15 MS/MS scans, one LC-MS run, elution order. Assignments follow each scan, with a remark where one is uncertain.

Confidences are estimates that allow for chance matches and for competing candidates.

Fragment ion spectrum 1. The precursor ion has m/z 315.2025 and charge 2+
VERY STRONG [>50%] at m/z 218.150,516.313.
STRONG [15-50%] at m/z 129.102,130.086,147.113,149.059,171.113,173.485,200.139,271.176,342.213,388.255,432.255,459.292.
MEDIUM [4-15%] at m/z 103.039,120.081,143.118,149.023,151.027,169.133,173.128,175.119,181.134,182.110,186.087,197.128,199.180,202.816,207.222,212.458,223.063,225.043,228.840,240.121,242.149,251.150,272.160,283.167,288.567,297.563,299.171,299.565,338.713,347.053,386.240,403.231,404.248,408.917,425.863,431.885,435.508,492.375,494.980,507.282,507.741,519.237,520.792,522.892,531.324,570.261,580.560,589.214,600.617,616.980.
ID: LGAGLAK
ID confidence: 90%
Runners-up: nothing close
Chemical formula: C28H52N8O8
Theoretical neutral mass: 628.3908 Da
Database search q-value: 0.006
Source protein: Uncharacterized protein (CHLRE_11g482001v5, A0A2K3D8S7)
Measured neutral mass: 628.390 Da
Order not fixed by the main ion series: none
Ion assignments:
mz,ion
129.102,y1-H2O
130.086,y1-NH3
143.118,a2
147.113,y1
171.113,b2
186.087,internal GAG
200.139,y2-H2O
218.150,y2
242.149,b3
271.176,a4
299.171,b4
388.255,y4
459.292,y5
516.313,y6

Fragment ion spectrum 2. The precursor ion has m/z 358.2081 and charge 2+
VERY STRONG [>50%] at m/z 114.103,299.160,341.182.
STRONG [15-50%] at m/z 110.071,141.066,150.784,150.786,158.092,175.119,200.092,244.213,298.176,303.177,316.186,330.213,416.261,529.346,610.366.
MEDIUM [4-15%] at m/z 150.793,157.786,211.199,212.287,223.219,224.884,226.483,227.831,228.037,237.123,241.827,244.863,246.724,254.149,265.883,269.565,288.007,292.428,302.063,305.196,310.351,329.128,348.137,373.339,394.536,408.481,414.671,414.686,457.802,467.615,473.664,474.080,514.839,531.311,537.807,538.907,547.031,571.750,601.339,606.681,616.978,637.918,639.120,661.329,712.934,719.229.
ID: unidentified
Measured neutral mass: 714.402 Da

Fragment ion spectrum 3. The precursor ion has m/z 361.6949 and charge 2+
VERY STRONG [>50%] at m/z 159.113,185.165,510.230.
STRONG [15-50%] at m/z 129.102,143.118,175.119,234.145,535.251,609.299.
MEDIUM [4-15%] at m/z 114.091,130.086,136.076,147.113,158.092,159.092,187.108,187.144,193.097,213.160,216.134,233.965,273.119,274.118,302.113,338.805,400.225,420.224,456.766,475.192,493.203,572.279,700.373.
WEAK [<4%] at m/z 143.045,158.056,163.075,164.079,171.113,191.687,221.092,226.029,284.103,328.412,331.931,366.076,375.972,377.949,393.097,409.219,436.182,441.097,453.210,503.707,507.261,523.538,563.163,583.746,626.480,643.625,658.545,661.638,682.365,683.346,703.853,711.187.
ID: unknown
Measured neutral mass: 721.375 Da

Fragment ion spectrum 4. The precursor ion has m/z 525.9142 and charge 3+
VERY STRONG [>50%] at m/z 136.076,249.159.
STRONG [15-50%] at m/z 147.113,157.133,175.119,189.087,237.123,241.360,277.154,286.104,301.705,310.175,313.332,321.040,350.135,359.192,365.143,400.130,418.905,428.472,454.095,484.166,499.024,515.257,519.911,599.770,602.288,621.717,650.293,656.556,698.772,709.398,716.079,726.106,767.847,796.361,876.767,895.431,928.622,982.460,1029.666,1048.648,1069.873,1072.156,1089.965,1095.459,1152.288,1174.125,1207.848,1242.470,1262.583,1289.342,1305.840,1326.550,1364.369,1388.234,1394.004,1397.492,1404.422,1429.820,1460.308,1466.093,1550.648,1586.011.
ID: unidentified
Measured neutral mass: 1574.721 Da

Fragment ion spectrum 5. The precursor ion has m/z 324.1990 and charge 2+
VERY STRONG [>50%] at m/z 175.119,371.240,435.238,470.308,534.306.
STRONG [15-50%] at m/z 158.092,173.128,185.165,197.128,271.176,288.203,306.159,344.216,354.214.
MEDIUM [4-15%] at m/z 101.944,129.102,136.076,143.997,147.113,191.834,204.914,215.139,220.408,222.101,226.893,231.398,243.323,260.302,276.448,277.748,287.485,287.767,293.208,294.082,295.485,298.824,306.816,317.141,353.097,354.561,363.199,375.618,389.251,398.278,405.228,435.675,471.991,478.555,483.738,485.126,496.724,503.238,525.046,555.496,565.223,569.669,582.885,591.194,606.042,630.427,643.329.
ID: no confident match
Measured neutral mass: 646.383 Da

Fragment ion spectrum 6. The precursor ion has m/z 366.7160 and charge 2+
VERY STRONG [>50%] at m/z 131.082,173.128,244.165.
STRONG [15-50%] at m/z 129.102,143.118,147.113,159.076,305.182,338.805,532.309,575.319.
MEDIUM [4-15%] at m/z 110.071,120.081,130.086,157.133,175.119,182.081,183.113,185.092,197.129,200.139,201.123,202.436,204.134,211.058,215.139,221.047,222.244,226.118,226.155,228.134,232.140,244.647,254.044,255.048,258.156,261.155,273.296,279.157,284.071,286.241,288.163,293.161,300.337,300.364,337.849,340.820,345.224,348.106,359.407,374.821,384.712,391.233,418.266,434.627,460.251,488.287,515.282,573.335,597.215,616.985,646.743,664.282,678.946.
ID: SINLTGK
ID confidence: 90%
Runners-up: nothing close
Chemical formula: C31H57N9O11
Theoretical neutral mass: 731.4178 Da
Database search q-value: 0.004
Source protein: Uncharacterized protein (CHLRE_06g298350v5, A8IP37)
Measured neutral mass: 731.417 Da
Order not fixed by the main ion series: S1-I2
Ion assignments:
mz,ion
129.102,y1-H2O
130.086,y1-NH3
147.113,y1
173.128,a2
183.113,b2-H2O
201.123,b2
204.134,y2
305.182,y3
418.266,y4
515.282,y5-NH3
532.309,y5

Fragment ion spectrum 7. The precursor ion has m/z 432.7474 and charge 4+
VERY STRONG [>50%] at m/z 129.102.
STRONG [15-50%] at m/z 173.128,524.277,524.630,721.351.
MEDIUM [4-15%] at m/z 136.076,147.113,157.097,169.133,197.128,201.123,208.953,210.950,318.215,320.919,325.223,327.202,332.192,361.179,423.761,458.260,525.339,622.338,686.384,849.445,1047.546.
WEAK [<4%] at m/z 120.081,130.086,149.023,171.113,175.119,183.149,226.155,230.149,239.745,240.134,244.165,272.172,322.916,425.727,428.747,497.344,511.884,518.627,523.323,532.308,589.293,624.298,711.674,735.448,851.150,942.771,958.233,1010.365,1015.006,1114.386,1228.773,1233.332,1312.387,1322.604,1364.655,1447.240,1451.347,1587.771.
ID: unassigned
Measured neutral mass: 1726.960 Da

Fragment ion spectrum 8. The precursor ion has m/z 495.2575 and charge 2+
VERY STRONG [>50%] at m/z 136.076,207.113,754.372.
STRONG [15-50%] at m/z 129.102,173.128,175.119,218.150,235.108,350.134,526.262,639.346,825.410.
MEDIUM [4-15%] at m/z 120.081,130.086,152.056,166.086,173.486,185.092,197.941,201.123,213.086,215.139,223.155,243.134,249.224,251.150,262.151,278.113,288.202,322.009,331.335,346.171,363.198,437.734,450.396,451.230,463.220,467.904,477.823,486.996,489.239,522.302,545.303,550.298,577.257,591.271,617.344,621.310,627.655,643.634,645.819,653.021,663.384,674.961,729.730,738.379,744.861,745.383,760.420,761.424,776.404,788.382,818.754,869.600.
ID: unidentified
Measured neutral mass: 988.500 Da

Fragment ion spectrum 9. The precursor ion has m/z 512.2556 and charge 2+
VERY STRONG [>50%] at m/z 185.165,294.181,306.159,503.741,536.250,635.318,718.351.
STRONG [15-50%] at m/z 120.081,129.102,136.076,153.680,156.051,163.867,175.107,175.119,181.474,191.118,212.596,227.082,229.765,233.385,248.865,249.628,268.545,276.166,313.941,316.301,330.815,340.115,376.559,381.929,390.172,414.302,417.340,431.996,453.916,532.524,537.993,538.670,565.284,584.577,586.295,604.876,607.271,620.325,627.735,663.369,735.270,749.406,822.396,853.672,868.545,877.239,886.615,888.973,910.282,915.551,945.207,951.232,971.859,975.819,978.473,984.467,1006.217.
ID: none found
Measured neutral mass: 1022.497 Da

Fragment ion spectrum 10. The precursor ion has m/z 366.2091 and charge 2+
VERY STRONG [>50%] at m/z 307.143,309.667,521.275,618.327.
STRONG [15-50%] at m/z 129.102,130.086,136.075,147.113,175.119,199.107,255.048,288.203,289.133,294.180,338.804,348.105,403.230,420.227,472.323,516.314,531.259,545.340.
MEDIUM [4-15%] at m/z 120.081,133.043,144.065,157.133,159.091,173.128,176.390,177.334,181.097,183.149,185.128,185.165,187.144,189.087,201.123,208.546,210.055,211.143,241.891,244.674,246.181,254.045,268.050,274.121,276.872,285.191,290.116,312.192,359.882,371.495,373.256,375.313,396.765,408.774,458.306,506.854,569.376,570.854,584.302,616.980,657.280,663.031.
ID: none found
Measured neutral mass: 730.404 Da

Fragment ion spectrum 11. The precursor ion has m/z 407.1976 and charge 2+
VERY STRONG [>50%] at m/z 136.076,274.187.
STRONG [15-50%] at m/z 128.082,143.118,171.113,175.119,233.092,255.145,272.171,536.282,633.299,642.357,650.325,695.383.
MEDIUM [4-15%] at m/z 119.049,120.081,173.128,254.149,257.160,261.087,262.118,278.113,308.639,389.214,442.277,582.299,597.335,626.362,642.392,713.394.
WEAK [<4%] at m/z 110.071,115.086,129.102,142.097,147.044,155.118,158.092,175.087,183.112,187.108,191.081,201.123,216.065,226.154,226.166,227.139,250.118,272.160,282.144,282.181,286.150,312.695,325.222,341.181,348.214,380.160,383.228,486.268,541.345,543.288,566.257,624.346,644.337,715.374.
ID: unidentified
Measured neutral mass: 812.381 Da

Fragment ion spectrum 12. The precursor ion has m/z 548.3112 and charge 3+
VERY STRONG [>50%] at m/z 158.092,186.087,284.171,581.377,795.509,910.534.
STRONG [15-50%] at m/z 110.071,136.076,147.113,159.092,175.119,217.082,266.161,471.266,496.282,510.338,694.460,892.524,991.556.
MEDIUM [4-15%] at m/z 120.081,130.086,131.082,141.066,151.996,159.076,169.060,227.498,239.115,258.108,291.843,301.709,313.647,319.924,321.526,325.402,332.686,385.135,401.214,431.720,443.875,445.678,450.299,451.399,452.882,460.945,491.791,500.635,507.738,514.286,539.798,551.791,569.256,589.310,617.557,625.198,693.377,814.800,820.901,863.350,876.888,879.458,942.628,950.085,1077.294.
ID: no peptide assigned
Measured neutral mass: 1641.912 Da

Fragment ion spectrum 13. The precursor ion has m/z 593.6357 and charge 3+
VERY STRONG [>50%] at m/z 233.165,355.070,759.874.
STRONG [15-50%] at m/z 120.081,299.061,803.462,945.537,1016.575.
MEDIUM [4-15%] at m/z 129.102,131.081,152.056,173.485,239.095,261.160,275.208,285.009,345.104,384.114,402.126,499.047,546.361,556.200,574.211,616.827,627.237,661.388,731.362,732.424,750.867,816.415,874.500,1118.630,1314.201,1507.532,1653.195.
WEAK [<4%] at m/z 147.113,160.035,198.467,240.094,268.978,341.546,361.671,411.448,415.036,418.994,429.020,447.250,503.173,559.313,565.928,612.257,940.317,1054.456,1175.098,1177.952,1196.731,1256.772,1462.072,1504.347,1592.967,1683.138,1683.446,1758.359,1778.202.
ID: no peptide assigned
Measured neutral mass: 1777.885 Da

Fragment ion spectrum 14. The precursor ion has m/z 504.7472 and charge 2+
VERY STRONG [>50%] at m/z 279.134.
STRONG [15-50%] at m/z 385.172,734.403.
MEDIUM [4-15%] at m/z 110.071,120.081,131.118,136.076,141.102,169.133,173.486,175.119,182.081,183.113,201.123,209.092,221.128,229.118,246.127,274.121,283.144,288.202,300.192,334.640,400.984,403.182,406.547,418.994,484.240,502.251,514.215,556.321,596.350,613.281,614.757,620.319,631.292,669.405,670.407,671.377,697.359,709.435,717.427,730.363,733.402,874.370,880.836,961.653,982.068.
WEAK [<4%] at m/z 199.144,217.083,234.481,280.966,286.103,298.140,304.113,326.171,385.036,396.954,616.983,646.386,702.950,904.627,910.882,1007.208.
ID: no reliable match
Measured neutral mass: 1007.480 Da

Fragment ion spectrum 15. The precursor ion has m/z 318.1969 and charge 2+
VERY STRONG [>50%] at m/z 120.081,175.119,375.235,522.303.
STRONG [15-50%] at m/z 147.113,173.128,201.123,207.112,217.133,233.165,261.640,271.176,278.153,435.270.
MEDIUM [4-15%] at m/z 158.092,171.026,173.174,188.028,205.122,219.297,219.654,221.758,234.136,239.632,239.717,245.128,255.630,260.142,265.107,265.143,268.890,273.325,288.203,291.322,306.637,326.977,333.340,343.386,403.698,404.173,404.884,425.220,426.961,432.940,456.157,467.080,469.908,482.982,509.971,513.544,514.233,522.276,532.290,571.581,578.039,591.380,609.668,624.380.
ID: unidentified
Measured neutral mass: 634.379 Da

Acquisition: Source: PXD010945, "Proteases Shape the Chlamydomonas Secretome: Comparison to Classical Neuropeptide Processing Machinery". Organism of origin: Chlamydomonas reinhardtii. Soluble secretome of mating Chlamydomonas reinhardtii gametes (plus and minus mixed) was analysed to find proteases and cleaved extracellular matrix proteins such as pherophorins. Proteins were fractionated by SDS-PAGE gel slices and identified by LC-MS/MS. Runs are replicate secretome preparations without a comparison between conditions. Peptides were produced with trypsin as the protease. Instrument used: Orbitrap Fusion.